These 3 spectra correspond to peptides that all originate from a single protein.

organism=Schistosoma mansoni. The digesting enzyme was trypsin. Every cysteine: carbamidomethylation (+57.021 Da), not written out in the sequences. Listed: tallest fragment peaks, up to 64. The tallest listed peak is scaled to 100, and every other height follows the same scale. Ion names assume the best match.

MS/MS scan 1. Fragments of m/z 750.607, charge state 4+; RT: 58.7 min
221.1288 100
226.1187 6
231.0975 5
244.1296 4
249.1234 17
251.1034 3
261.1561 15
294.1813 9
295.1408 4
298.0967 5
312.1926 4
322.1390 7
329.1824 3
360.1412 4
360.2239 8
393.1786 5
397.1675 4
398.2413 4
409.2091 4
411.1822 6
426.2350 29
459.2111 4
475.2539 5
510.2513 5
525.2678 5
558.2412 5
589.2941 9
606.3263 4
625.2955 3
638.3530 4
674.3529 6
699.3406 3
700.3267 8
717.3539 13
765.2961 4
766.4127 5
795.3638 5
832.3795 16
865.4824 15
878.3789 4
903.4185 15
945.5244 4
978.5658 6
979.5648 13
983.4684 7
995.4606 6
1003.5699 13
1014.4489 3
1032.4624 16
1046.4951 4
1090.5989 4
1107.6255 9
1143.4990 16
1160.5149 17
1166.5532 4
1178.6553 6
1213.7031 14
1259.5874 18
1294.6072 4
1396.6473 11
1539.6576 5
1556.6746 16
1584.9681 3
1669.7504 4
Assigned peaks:
m/z 221.13: a2
m/z 231.10: int(TE)
m/z 244.13: y2-NH3
m/z 249.12: b2
m/z 261.16: y2
m/z 294.18: int(PTI-H2O)
m/z 298.10: int(CH)
m/z 312.19: int(PTI)
m/z 329.18: int(TIN)
m/z 360.14: int(TEE)
m/z 360.22: y3
m/z 397.17: int(CHV)
m/z 411.18: int(ICH)
m/z 426.24: int(PTIN)
m/z 459.21: int(TEEV)
m/z 475.25: y4
m/z 510.25: int(VICH)
m/z 558.24: int(PTTEE)
m/z 589.29: y5
m/z 674.35: b6
m/z 699.34: y6-H2O
m/z 700.33: y6-NH3
m/z 717.35: y6
m/z 832.38: y7
m/z 903.42: y8
m/z 1014.45: y9-H2O
m/z 1032.46: y9
m/z 1143.50: y10-NH3
m/z 1160.51: y10
m/z 1259.59: y11
m/z 1396.65: y12
m/z 1539.66: y13-NH3
m/z 1556.67: y13
m/z 1669.75: y14
Putative peptide: TFPTINPTTEEVICHVQEADQNDVNK
ID confidence: confident

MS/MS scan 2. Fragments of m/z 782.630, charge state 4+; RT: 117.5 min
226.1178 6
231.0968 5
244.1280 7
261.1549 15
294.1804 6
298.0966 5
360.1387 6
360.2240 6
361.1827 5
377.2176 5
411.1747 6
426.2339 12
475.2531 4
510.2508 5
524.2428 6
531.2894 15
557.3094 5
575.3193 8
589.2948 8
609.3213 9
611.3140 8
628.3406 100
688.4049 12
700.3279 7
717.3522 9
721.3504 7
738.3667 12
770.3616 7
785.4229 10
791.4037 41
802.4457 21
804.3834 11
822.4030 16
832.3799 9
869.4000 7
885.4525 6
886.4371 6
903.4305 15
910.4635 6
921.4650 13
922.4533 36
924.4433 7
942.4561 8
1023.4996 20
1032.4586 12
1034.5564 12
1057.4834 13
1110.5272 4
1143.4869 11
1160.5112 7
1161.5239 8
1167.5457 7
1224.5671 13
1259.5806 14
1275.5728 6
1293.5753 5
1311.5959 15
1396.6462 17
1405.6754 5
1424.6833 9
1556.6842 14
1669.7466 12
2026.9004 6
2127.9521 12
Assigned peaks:
m/z 244.13: y2-NH3
m/z 261.15: y2
m/z 360.14: int(TEE)
m/z 360.22: y3
m/z 377.22: b3
m/z 426.23: int(PTIN)
m/z 475.25: y4
m/z 510.25: int(VICH)
m/z 557.31: b5-H2O
m/z 575.32: b5
m/z 589.29: y5
m/z 688.40: b6
m/z 700.33: y6-NH3
m/z 717.35: y6
m/z 721.35: b13-NH3++
m/z 785.42: b7-NH3
m/z 802.45: b7
m/z 804.38: b21+++
m/z 832.38: y7
m/z 903.43: y8
m/z 1032.46: y9
m/z 1143.49: y10-NH3
m/z 1160.51: y10
m/z 1161.52: y10 isotope
m/z 1259.58: y11
m/z 1396.65: y12
m/z 1556.68: y13
m/z 1669.75: y14
m/z 2026.90: y17
m/z 2127.95: y18
Putative peptide: KTFPTINPTTEEVICHVQEADQNDVNK
ID confidence: confident

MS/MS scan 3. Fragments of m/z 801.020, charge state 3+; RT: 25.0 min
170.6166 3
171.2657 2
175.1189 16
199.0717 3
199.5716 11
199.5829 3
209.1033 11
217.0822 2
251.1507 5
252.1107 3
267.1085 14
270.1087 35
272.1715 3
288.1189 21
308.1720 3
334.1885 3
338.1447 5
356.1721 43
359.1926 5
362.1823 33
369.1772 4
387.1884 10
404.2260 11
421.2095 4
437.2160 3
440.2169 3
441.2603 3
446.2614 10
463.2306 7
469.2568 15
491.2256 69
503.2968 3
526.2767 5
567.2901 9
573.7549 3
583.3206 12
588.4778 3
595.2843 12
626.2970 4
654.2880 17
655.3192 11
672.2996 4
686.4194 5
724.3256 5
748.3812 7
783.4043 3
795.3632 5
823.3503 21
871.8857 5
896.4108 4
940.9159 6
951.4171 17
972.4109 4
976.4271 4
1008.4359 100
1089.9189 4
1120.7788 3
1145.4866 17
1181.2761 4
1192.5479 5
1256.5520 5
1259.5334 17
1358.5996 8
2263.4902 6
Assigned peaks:
m/z 175.12: y1
m/z 199.07: int(SE-H2O)
m/z 209.10: int(AH)
m/z 217.08: int(SE)
m/z 252.11: int(NH)
m/z 267.11: int(HE)
m/z 270.11: b3-H2O
m/z 288.12: b3
m/z 308.17: int(VAH)
m/z 338.14: int(AHE)
m/z 359.19: a4
m/z 369.18: b4-H2O
m/z 387.19: b4
m/z 404.23: y4
m/z 437.22: int(EVAH)
m/z 440.22: b5-H2O
m/z 503.30: y5
m/z 567.29: a6
m/z 595.28: b6
m/z 724.33: b7
m/z 795.36: b8
m/z 823.35: y7
m/z 896.41: b9
m/z 951.42: y8
m/z 972.41: y17++
m/z 1008.44: y9
m/z 1145.49: y10
m/z 1256.55: b12
m/z 1259.53: y11
m/z 1358.60: y12
Putative peptide: ASEVAHEATM[Oxidation]VNHGQCCVAGTR
ID confidence: confident

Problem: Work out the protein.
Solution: Aldehyde dehydrogenase,putative (G4LWI3).

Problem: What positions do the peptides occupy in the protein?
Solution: KTFPTINPTTEEVICHVQEADQNDVNK (28-54), TFPTINPTTEEVICHVQEADQNDVNK (29-54), ASEVAHEATMVNHGQCCVAGTR (277-298).

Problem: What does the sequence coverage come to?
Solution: Coverage by residue: 49 of 491 (10%).